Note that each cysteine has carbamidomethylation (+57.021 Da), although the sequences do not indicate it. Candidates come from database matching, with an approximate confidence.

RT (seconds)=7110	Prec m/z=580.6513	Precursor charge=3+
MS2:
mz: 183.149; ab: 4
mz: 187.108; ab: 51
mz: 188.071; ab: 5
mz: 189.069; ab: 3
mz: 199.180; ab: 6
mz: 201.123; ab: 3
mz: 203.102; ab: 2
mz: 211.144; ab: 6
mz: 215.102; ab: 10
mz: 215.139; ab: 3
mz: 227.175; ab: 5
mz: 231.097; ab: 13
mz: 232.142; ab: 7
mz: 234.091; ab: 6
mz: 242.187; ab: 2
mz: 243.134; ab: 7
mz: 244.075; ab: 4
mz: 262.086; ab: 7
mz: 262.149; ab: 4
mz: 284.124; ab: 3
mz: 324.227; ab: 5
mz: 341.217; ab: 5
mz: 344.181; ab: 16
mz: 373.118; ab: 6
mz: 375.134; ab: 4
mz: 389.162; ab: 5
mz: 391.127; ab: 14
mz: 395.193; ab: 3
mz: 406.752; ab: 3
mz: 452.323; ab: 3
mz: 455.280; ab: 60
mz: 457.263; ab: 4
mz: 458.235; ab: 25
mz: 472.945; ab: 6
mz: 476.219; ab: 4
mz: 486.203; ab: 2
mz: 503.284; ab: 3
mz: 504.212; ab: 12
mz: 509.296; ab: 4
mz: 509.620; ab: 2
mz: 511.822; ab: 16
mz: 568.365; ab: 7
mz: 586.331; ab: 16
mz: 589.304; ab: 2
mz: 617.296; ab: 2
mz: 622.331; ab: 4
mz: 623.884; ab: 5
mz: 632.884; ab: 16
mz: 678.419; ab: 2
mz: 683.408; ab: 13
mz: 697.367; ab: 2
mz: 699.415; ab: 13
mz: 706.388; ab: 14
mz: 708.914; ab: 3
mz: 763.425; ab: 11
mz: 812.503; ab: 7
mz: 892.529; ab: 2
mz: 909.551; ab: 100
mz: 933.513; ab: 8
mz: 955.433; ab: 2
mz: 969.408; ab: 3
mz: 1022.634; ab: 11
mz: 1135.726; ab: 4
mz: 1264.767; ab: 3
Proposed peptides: {"DVCTELLPLIKPQ[+0.9840]GR": "very strong"}
Modifications: deamidation on Q13
Chemical formula: C76H130N20O24S
Calculated monoisotopic mass: 1738.9288 Da
Matched intensity: 85%
Bond coverage: 11 of 14
From protein: Carbonyl reductase [NADPH] 1 (CBR1, P16152)
Location: 120-134
Order taken from the database: D1-V2, P12-Q13, G14-R15
Fragment matches:
- 183.149: int(LP-CO)
- 187.108: a2+
- 199.180: int(LL-CO)
- 203.102: int(TE-CO)
- 211.144: int(LP)
- 215.102: b2+
- 215.139: int(EL-CO)
- 227.175: int(LL)
- 231.097: int(TE)
- 232.142: y2+
- 234.091: int(CT-CO)
- 242.187: int(IK)
- 243.134: int(EL)
- 244.075: int(CT-H2O)
- 262.086: int(CT)
- 284.124: int(PQ[+0.9840]G)
- 324.227: int(LLP)
- 344.181: int(TEL)
- 373.118: int(CTE-H2O)
- 375.134: b3+
- 391.127: int(CTE)
- 406.752: y7++
- 452.323: int(PLIK)
- 455.280: y8++
- 457.263: int(TELL)
- 458.235: y4+
- 504.212: int(CTEL)
- 511.822: y9++
- 568.365: y10++
- 586.331: y5+
- 623.884: y11-H2O++
- 632.884: y11++
- 678.419: int(PLIKPQ[+0.9840])
- 683.408: y12++
- 699.415: y6+
- 763.425: y13++
- 812.503: y7+
- 892.529: y8-NH3+
- 909.551: y8+
- 1022.634: y9+
- 1135.726: y10+
- 1264.767: y11+

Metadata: Source organism: Homo sapiens. Sample details: run type: fraction series; material: cell lysate tryptic digest; method: 2D SCX-RP UHPLC-MS/MS, long gradients; fraction: SCX 50 mM salt step. The peptides come from proteins digested with trypsin. Method used for fragmentation: HCD.